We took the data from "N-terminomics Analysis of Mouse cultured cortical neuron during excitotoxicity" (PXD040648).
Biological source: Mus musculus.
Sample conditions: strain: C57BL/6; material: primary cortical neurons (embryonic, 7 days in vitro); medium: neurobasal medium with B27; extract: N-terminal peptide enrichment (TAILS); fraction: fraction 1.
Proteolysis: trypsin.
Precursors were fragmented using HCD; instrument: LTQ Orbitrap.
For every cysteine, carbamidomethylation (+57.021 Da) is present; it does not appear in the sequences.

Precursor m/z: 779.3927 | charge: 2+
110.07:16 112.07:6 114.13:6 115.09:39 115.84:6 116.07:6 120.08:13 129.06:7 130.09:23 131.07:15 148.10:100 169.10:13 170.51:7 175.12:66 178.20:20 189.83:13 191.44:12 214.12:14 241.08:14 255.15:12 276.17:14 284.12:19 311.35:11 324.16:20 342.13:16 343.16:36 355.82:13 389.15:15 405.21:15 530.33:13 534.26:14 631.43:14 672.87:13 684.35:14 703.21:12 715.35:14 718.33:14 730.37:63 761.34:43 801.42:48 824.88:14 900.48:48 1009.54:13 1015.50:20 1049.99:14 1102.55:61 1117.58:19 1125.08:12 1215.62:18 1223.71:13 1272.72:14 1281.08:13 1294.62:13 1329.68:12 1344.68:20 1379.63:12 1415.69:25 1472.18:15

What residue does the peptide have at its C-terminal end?
R = arginine.

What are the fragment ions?
175.12 = y1, 730.37 = y6, 1102.55 = y10, 801.42 = y7, 900.48 = y8, 115.09 = a1, 343.16 = b3, 1415.69 = y13, 1015.50 = y9, 1344.68 = y12, 1215.62 = y11, 405.21 = y3, 276.17 = y2, 214.12 = b2, 534.26 = y4, 169.10 = int(AP)

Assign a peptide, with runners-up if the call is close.
[+28.0313]-NAEISDVAPVEETR [good, 90%]

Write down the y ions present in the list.
y1, y2, y3, y4, y6, y7, y8, y9, y10, y11, y12 and y13.